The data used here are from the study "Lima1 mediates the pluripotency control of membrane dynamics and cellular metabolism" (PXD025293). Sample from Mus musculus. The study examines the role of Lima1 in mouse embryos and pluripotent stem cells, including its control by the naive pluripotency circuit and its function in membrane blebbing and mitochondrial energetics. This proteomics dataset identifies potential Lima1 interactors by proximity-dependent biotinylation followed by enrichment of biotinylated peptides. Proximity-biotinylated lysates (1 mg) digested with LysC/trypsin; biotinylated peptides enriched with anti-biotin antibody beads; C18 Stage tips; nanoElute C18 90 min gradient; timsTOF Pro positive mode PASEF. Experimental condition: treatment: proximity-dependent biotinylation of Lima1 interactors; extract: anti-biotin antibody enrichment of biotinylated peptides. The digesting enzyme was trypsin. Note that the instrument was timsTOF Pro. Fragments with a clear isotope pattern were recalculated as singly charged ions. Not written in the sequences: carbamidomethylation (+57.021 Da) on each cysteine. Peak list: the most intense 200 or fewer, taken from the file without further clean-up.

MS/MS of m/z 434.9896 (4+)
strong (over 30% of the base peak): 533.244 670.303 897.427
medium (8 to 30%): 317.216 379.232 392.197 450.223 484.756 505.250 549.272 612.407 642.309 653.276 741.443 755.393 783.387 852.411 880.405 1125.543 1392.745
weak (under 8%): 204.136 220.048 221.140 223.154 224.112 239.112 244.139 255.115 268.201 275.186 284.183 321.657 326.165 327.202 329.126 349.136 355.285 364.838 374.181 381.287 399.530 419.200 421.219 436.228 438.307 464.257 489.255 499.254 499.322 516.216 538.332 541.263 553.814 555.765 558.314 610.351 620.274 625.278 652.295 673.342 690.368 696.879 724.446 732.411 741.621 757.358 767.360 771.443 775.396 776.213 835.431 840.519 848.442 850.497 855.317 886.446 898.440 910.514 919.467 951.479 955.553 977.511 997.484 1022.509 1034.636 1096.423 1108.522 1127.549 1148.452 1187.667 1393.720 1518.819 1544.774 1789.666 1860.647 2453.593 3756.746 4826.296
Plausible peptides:
* RDFNHINVELS[-18.0106]LLGK	85%
Chemical formula: C78H125N23O22; Calculated mass: 1735.9370 Da; Precursor error: -4.4 ppm; Cleavages seen: 10 of 14; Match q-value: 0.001; Measured neutral mass: 1735.929 Da; Residues the ladder does not order: R1-F3, S11-L12, G14-K15
Peak annotations: 670.303: b5, 533.244: b4, 897.427: b7, 653.276: b5-NH3, 505.250: a4, 642.309: a5, 880.405: b7-NH3, 612.407: y6, 317.216: y3, 392.197: b6^2, 1125.543: b9, 755.393: a6, 783.387: b6, 741.443: y7, 419.200: b3, 327.202: int INV, 499.322: y5, 516.216: b4-NH3, 464.257: int HINV, 1108.522: b9-NH3, 840.519: y8, 652.295: b5-H2O, 204.136: y2, 1187.667: y11-NH3, 244.139: a2